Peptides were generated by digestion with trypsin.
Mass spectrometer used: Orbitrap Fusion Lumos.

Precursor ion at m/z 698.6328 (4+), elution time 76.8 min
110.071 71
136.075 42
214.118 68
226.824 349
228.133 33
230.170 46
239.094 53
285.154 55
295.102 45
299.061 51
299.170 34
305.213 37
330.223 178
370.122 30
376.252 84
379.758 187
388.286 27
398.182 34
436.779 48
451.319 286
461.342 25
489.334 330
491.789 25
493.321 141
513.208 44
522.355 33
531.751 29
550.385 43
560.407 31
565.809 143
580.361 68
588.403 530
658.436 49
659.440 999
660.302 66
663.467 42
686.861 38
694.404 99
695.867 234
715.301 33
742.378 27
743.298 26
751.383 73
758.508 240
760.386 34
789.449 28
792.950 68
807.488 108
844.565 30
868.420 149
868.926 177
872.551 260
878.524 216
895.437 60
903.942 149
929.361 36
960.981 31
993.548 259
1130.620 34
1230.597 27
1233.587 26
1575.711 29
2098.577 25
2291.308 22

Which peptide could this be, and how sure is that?
[+304.2071]-ALVAVNLASEEPYHN[+0.9840]ALNEK[+304.2071] (99%)

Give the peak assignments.
110.071 [imm. H] | 136.075 [imm. Y] | 214.118 [internal-VN] | 228.133 [internal-NL] | 285.154 [internal-AVN] | 299.170 [internal-NLA] | 305.213 [whole tag] | 376.252 [b1] | 398.182 [internal-PYH] | 451.319 [y1] | 461.342 [a2] | 489.334 [b2] | 513.208 [internal-PYHN[+0.9840]] | 560.407 [a3] | 565.809 [y7²⁺] | 580.361 [y2] | 588.403 [b3] | 659.440 [b4] | 686.861 [y9-H2O²⁺] | 694.404 [y3] | 695.867 [y9²⁺] | 751.383 [y10-H2O²⁺] | 758.508 [b5] | 760.386 [y10²⁺] | 807.488 [y4] | 868.420 [y12²⁺] | 868.926 [y12²⁺ iso1] | 872.551 [b6] | 878.524 [y5] | 895.437 [y13-NH3²⁺] | 903.942 [y13²⁺] | 993.548 [y6] | 1130.620 [y7]

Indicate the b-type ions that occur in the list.
b1, b2, b3, b4, b5 and b6.

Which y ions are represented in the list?
y1, y2, y3, y4, y5, y6, y7, y9, y10, y12 and y13.